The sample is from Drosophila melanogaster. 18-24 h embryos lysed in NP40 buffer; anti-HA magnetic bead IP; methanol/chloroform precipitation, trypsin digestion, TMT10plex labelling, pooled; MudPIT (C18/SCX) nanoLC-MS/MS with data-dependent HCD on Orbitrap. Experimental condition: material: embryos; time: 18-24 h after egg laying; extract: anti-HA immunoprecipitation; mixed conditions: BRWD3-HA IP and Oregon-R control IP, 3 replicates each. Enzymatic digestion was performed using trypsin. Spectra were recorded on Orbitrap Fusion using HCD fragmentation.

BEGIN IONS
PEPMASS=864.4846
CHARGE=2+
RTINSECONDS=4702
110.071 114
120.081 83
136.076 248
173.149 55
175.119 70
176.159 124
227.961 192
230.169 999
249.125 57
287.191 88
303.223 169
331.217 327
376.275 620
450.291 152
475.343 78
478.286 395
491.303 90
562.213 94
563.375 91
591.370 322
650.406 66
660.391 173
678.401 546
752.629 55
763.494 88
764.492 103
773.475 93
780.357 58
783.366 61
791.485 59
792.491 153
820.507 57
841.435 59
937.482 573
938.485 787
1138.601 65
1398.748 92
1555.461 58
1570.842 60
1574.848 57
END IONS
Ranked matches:
1) (tmt)-TFLSIPGYEDK(tmt) 0.99
Calculated mass: 1726.9547 Da; Precursor mass error: -0.0 ppm; Explained intensity: 68%; Observed mass: 1726.955 Da; Order taken from the database: P6-E9
Peak labels:
230.169  tag ion
376.275  y1
937.482  y6
678.401  b4
478.286  b2
331.217  b1
591.370  b3
136.076  Y immonium
660.391  b4-H2O
303.223  a1
450.291  a2
562.213  internal PGYED
773.475  b5-H2O
563.375  a3
491.303  y2
763.494  a5
120.081  F immonium
650.406  a4
791.485  b5